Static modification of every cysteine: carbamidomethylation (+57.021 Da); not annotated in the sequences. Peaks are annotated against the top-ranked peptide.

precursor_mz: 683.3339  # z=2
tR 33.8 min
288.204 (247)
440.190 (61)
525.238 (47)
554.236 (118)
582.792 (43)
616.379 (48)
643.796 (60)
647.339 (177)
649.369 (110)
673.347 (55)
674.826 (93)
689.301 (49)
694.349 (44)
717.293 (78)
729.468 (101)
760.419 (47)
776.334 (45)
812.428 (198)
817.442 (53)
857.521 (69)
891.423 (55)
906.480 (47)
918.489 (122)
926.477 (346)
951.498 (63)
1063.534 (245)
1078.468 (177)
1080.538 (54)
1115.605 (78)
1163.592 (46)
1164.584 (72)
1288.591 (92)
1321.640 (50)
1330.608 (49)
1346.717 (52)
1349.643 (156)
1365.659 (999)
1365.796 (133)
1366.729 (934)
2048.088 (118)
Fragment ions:
* 288.20 = y2 +IR
* 649.37 = y5 +FVD
* 812.43 = y6 +Y
* 926.48 = y7 +N
* 1063.53 = y8 +H
* 1164.58 = y9 +T
* 582.79 = y9++
* 440.19 = b4
* 554.24 = b5 +N
* 717.29 = b6 +Y
* 1078.47 = b9 +FVD
* 689.30 = a6
* 674.83 = precursor-NH3++
* 1365.66 = precursor
* 525.24 = internal YFVD
Candidates, best first:
- SNTHNYFVDIR | confident, 99%
Elemental formula: C60H88N18O19 | Precursor mass error: +4.3 ppm | Bonds covered: 6 of 10 | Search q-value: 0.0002

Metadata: Sample: Adineta vaga. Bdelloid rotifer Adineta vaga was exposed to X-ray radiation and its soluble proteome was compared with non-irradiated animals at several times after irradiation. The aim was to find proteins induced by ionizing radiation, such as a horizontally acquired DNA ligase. Sample details: material: whole animal soluble protein extract. The sample was digested using trypsin. Mass spectrometer used: timsTOF Pro.